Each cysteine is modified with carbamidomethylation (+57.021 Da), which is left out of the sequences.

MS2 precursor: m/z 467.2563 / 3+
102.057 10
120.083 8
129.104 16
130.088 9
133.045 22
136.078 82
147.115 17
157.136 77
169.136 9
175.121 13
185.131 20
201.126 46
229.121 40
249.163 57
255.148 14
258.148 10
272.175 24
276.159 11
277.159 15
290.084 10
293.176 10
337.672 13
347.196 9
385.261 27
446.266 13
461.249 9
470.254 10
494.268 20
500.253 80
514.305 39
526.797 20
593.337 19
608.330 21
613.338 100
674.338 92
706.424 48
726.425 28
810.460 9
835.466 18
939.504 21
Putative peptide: VREDIICELPR
Confidence: 99%
Lower-ranked matches: none in contention
Modifications: only the fixed ones
Calculated monoisotopic mass: 1398.7289 Da
Precursor mass error: +12.9 ppm
Explained intensity: 42%
Cleavages seen: 7 of 10
Measured neutral mass: 1398.747 Da
Residues the ladder does not order: V1-D4
Marked peaks:
102.057,immonium E
133.045,immonium C(cam)
175.121,y1
255.148,y2-17
272.175,y2
337.672,y5^2+
385.261,y3
461.249,parent-18^3+
500.253,b4
514.305,y4
613.338,b5
674.338,y5
726.425,b6

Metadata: Conditions of this sample: material: bacterial cells; medium: meat simulation medium; time: exponential growth phase. Peptides were generated by digestion with trypsin. Spectra were acquired by HCD fragmentation; the instrument was Q Exactive HF-X.